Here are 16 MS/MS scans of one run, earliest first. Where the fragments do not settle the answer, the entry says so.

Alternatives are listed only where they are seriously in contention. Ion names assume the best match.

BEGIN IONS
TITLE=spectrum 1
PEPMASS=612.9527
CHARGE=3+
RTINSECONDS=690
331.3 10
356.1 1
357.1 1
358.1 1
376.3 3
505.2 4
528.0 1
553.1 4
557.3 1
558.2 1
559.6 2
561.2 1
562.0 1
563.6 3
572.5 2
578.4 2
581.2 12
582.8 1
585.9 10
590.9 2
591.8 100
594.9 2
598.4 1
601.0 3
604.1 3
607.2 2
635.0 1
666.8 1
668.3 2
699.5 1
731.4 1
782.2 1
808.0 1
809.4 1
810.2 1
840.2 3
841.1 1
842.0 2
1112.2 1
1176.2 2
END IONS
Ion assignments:
331.3	b3(2+)
376.3	y1
505.2	y2
Peptide: [TMT6plex]-RC[Carbamidomethyl]DM[Oxidation]C[Carbamidomethyl]SNYEK[TMT6plex] (fairly confident, 90%)
Intensity explained: 8% | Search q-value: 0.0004

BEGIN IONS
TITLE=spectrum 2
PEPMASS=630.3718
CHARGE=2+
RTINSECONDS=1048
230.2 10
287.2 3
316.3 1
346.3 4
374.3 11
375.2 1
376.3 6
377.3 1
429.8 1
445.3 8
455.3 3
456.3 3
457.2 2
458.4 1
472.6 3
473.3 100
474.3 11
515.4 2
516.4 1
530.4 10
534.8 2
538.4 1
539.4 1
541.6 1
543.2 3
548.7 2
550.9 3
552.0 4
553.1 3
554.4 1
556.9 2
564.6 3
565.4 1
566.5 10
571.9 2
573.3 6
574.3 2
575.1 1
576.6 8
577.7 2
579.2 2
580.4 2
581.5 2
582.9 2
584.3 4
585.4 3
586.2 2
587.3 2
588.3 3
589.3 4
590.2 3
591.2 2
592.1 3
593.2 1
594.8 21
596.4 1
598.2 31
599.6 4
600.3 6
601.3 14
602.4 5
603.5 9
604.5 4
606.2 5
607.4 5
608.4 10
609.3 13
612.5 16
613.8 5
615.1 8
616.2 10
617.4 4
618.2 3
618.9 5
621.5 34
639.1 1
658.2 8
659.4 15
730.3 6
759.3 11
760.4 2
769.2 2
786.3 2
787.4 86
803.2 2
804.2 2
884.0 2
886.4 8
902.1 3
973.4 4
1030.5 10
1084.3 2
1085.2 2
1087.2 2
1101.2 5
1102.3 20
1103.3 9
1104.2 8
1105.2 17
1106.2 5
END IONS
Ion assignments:
376.3	y1
377.3	y1 M+1
445.3	a2
473.3	y2 or b2
601.3	y3
602.4	y3 M+1
621.5	parent-H2O(2+)
659.4	b4
787.4	y5 or b5
Peptide: [TMT6plex]-ENVSQPK[TMT6plex] (doubtful, 35%); else [TMT6plex]-TNRADPK[TMT6plex] (doubtful, 5%)

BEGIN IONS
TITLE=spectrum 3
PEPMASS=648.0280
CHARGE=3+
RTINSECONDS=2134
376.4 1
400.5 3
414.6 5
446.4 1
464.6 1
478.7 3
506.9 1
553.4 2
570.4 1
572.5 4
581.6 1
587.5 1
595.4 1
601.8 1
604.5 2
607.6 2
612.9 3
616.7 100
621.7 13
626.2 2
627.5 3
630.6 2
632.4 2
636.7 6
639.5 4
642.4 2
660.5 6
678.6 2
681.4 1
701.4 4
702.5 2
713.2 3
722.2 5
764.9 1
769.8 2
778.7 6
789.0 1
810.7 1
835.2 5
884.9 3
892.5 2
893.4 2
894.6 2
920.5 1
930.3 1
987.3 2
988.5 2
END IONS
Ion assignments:
621.7	b10(2+)
701.4	y6
702.5	y6 M+1
835.2	b14(2+)
Peptide: [TMT6plex]-RLAQEQGGGDNSLLVR (confident, 99%)
Intensity explained: 11% | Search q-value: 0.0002

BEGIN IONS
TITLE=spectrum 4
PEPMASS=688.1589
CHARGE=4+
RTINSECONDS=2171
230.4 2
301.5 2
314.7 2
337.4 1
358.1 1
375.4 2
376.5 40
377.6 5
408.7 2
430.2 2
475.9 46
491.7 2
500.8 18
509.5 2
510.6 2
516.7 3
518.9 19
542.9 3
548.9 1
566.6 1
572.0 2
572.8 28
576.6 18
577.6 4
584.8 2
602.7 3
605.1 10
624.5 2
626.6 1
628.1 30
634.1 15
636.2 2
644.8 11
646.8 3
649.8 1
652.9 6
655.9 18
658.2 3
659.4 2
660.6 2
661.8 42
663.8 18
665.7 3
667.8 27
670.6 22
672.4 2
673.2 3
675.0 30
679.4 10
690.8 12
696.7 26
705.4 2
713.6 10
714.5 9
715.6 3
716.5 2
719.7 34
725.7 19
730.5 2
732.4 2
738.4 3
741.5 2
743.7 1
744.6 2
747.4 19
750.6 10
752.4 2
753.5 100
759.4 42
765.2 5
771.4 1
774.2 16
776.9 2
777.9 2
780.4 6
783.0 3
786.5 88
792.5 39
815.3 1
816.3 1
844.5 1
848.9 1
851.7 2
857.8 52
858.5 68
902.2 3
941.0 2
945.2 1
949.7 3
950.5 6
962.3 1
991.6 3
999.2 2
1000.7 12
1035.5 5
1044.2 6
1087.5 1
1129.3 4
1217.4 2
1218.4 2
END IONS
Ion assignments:
376.5	y1
377.6	y1 M+1
572.8	b10(3+)
576.6	y3
577.6	y3 M+1
602.7	y10(2+)
605.1	b11(3+)
634.1	b12(3+)
644.8	b5(2+)
663.8	y4
667.8	b13(3+)
696.7	y12(2+) or b14(3+)
725.7	b15(3+)
750.6	y5
759.4	b16(3+)
774.2	b8(2+)
792.5	b17(3+)
851.7	y6
950.5	b12(2+)
1000.7	b13(2+)
1044.2	b14(2+)
Peptide: [TMT6plex]-K[TMT6plex]K[TMT6plex]EVDATSPAPSTSSTVK[TMT6plex] (confident, 99%)
Intensity explained: 32% | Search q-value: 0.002

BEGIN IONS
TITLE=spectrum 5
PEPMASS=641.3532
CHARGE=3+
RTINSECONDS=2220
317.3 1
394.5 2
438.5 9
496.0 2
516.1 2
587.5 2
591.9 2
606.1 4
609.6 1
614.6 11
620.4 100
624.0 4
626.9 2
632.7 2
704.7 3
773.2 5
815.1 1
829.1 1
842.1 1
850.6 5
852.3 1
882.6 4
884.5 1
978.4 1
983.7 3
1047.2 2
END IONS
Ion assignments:
438.5	y5(2+)
496.0	y6(2+)
Peptide: [TMT6plex]-AQM[Oxidation]VQEDLEK[TMT6plex]TR (fairly confident, 90%)
Intensity explained: 7% | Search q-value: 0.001

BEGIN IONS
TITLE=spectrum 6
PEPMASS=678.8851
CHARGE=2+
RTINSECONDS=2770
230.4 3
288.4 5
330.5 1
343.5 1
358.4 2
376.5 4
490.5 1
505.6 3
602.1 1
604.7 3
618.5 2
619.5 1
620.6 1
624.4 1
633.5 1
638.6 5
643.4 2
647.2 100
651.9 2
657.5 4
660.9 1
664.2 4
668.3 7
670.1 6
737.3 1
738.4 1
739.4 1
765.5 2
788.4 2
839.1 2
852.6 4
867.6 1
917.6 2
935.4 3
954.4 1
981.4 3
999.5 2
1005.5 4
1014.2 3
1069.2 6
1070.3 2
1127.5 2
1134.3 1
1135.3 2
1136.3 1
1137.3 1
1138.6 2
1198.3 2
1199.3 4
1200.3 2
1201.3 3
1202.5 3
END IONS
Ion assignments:
376.5	y1
670.1	parent-H2O(2+)
999.5	y6
Peptide: [TMT6plex]-QM[Oxidation]SFLEK[TMT6plex] (fairly confident, 90%)
Intensity explained: 5% | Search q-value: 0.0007

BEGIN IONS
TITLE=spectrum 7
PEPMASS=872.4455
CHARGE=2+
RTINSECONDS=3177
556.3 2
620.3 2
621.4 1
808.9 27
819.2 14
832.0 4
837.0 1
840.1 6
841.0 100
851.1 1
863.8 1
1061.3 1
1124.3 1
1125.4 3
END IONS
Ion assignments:
620.3	b3
621.4	b3 M+1
Peptide: [TMT6plex]-QM[Oxidation]DSNWTLM[Oxidation]K[TMT6plex] (tentative, 60%)

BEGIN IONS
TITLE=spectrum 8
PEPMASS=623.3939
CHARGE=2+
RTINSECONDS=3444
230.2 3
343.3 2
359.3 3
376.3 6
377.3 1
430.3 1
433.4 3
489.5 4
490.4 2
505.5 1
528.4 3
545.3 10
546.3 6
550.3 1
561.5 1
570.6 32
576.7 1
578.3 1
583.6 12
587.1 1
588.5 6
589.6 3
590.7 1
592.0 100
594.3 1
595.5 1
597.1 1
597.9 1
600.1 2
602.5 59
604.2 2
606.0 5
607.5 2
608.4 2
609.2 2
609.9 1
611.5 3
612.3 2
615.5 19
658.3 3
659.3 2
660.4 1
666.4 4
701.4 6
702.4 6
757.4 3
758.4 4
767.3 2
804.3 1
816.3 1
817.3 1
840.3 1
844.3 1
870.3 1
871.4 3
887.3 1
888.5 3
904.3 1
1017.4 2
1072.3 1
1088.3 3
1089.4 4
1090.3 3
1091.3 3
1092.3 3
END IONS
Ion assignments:
376.3	y1
377.3	y1 M+1
489.5	y2
545.3	b3
570.6	y3-H2O
588.5	y3
589.6	y3 M+1
658.3	b4
659.3	b4 M+1
757.4	b5
Peptide: [TMT6plex]-EADIVIK[TMT6plex] (fairly confident, 90%)
Intensity explained: 19% | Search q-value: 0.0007

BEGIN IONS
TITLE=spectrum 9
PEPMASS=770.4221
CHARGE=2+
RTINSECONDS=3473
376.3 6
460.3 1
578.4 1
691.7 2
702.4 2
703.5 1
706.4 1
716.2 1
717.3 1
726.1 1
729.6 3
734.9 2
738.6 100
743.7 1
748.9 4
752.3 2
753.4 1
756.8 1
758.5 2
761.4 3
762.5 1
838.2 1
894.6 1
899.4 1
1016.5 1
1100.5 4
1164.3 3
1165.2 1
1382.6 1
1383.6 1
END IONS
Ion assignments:
376.3	y1
460.3	b2
578.4	y3
702.4	b4
703.5	b4 M+1
761.4	parent-H2O(2+)
Peptide: [TMT6plex]-TELEM[Oxidation]LSDK[TMT6plex] (fairly confident, 90%)
Intensity explained: 10% | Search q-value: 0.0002

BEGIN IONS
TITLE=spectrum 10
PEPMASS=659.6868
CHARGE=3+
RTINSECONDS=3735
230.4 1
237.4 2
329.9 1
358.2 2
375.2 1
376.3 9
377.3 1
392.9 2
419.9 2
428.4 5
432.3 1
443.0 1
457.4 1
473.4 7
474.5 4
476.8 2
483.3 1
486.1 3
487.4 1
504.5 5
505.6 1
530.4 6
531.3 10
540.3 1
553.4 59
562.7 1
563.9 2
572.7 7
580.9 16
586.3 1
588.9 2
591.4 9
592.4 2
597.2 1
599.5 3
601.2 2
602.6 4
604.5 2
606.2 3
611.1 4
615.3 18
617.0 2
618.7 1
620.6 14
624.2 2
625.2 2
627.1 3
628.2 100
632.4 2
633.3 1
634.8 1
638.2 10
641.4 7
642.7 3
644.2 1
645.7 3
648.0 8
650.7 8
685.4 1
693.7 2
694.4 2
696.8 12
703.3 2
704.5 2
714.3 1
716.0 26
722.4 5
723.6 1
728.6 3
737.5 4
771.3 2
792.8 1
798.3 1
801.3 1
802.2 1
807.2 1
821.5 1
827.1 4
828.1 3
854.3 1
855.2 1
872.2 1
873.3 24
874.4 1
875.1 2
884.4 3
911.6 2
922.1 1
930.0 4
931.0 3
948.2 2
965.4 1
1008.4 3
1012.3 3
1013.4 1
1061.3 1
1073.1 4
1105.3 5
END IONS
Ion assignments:
376.3	y1
377.3	y1 M+1
504.5	y2
505.6	y2 M+1
591.4	y3
592.4	y3 M+1
599.5	b3
628.2	b9(2+)
632.4	y9(2+)
722.4	y4
723.6	y4 M+1
884.4	b6
Peptide: [TMT6plex]-QQIDGLQNEMSQK[TMT6plex] (fairly confident, 90%)
Intensity explained: 27% | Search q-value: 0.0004

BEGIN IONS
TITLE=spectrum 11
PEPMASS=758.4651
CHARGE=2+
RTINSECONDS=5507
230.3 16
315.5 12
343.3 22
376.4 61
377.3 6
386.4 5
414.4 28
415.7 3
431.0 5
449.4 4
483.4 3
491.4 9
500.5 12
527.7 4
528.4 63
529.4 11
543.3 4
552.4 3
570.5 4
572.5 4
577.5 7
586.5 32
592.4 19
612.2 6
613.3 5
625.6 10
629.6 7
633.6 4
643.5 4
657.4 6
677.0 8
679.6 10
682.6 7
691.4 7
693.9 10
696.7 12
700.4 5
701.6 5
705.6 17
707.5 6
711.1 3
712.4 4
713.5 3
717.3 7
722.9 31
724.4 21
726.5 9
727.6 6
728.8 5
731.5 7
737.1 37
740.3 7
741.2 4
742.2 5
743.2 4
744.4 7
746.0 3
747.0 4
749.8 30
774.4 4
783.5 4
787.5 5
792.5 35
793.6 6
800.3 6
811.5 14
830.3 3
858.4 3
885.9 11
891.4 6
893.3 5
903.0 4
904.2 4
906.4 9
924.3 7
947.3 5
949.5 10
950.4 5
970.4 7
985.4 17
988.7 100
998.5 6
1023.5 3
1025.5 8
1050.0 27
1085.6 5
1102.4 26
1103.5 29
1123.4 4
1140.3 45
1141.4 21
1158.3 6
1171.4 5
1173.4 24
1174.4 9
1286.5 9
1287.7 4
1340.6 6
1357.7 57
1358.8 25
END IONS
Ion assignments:
315.5	a1
343.3	b1
376.4	y1
377.3	y1 M+1
386.4	a2
414.4	b2
491.4	y2
500.5	a3
528.4	b3
529.4	b3 M+1
592.4	y3
625.6	b4
705.6	y4
707.5	b5-NH3
724.4	b5
749.8	parent-H2O(2+)
792.5	y5
811.5	b6
988.7	y7
1085.6	y8-NH3
Peptide: [TMT6plex]-LANPVSLTDK[TMT6plex] (fairly confident, 90%)
Intensity explained: 39% | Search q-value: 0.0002

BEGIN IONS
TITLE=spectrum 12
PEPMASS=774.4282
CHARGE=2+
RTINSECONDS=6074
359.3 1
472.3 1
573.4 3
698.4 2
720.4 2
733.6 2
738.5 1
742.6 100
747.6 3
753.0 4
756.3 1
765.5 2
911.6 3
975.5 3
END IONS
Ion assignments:
359.3	b1
472.3	b2
573.4	b3
911.6	b6
975.5	y8
Peptide: [TMT6plex]-ELTPLQAMM[Oxidation]LR (tentative, 45%); else [TMT6plex]-ELTPLQAM[Oxidation]MLR (tentative, 45%)

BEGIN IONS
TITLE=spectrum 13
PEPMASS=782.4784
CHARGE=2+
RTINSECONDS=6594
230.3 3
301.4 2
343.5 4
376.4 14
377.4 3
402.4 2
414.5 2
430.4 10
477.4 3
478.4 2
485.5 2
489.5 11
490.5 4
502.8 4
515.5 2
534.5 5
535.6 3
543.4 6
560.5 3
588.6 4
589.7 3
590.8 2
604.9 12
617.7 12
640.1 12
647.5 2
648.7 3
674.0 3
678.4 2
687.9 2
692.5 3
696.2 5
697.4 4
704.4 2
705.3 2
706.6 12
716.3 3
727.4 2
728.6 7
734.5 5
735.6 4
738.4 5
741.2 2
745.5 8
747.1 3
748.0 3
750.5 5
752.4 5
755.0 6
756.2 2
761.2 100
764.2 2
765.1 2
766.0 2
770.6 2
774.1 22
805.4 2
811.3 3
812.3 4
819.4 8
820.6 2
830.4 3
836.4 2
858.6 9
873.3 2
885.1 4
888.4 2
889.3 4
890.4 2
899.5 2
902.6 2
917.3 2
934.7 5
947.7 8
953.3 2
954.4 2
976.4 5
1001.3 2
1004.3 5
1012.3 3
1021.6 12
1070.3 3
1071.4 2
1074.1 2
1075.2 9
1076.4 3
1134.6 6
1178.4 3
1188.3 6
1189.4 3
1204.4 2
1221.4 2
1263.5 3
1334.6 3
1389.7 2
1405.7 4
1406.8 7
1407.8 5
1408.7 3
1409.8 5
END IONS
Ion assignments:
376.4	y1
377.4	y1 M+1
430.4	b2
489.5	y2
490.5	y2 M+1
515.5	a3
560.5	y3
617.7	y4
678.4	a4
706.6	b4
745.5	y5
858.6	y6
947.7	b6
1021.6	y7
Peptide: [TMT6plex]-AEIYLQGALK[TMT6plex] (confident, 99%)
Intensity explained: 21% | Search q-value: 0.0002

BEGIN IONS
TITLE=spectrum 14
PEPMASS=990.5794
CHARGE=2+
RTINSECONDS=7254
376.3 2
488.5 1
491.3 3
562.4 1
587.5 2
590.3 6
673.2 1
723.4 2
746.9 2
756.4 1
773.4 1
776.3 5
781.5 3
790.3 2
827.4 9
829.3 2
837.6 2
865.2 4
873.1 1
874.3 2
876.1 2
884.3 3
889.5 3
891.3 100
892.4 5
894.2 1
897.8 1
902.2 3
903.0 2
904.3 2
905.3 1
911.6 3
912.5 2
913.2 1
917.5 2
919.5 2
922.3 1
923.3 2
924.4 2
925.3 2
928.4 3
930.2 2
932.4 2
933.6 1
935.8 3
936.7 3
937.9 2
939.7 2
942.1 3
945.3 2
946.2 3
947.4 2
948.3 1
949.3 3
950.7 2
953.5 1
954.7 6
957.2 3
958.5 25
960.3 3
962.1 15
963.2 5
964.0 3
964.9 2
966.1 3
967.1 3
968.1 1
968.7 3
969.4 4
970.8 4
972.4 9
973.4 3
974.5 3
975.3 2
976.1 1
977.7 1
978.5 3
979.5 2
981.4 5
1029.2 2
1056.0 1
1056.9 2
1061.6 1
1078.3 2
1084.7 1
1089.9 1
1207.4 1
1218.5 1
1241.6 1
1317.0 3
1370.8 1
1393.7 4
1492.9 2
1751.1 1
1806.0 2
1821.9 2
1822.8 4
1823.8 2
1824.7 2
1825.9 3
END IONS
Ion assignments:
865.2	y7
884.3	b4-H2O
962.1	y8-NH3
963.2	y8-NH3 M+1
981.4	parent-H2O(2+)
1078.3	y9
1393.7	y12
Peptide: [TMT6plex]-K[TMT6plex]SVEVNFTESLLR (fairly confident, 90%)
Intensity explained: 10% | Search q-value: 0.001

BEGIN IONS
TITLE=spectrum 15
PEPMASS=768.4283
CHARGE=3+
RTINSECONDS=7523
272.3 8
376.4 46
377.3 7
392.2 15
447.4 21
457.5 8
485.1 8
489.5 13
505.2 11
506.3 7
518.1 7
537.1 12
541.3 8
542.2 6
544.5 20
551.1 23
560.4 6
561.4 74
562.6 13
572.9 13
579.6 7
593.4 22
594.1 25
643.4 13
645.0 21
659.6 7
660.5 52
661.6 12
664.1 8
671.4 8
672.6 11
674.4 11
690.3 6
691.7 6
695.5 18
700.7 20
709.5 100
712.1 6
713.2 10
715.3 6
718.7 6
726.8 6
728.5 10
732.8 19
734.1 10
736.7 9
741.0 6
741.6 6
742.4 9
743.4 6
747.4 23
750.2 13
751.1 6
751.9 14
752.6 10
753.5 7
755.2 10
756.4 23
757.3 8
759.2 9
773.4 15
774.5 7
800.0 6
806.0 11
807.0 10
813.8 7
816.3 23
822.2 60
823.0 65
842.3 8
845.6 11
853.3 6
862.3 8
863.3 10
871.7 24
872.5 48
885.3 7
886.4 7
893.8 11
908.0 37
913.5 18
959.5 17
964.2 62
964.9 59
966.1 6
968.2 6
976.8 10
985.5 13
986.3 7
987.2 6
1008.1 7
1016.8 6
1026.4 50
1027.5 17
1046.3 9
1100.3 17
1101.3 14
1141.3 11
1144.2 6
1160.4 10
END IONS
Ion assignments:
376.4	y1
377.3	y1 M+1
447.4	y2
561.4	y3
562.6	y3 M+1
643.4	y4-NH3
645.0	b9(2+)
660.5	y4
661.6	y4 M+1
709.5	b10(2+)
728.5	b4
822.2	b12(2+)
872.5	b13(2+)
913.5	b6
964.9	b15(2+)
Peptide: [TMT6plex]-LQEQNAIDM[Oxidation]EIIVNAK[TMT6plex] (confident, 99%)
Intensity explained: 34% | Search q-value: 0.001

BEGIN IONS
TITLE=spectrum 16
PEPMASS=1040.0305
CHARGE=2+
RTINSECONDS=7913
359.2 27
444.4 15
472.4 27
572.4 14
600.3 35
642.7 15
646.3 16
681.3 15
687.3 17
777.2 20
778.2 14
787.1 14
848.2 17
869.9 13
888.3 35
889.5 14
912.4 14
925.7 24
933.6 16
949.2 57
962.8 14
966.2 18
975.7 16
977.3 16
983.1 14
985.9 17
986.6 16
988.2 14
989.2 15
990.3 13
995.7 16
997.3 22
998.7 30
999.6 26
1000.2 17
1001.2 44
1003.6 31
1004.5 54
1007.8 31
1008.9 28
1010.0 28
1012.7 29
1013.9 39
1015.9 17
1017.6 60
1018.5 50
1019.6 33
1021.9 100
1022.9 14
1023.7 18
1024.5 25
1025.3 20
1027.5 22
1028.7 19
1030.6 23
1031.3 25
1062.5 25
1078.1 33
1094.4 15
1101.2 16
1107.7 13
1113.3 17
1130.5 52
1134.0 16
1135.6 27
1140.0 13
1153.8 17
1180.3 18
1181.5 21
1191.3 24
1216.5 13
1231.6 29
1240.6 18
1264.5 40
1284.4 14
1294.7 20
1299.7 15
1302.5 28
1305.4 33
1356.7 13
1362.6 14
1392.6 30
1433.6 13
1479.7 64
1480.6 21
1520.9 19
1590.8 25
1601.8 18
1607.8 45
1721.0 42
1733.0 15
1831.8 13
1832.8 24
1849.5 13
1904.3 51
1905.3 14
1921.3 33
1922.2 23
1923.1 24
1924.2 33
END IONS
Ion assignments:
359.2	b1
472.4	b2
572.4	a3
600.3	b3
646.3	y6
687.3	b4
777.2	y7
848.2	y8
888.3	b6
889.5	b6 M+1
949.2	y9
1001.2	b7
1078.1	y10
1130.5	b8
1231.6	b9
1302.5	b10
1305.4	y12
1392.6	y13
1433.6	b11
1479.7	y14
1480.6	y14 M+1
1601.8	b13-H2O
1607.8	y15
1721.0	y16
1733.0	b14
Peptide: [TMT6plex]-EIQSSNLETAMSVIGDR (confident, 99%)
Intensity explained: 30% | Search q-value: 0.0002

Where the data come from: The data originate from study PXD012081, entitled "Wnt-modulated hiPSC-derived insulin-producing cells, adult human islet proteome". The sample under study is from Homo sapiens. The study tests whether modulating Wnt signalling (WNT3A, WNT4, WNT5A, WNT5B, WNT5A plus WNT5B, or the tankyrase inhibitor G007-LK) helps hiPSC-derived stage 7 insulin-producing cells mature toward adult human islets. Cells from three hiPSC lines at stages S6, S7 day 7, S7 day 14 and Wnt-modulated S7 cells, together with pooled adult human islets, were compared by TMT 11-plex global proteomics. Each LC-MS run is one basic-pH fraction of a multiplexed pool, so each run holds all conditions. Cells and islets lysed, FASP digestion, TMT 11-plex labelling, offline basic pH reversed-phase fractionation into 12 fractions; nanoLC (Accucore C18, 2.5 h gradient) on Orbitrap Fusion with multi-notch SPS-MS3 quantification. Proteolytic enzyme: trypsin. The instrument was Orbitrap Fusion, and the fragmentation method was CID. The fragment scans are low resolution (about ±0.5 m/z).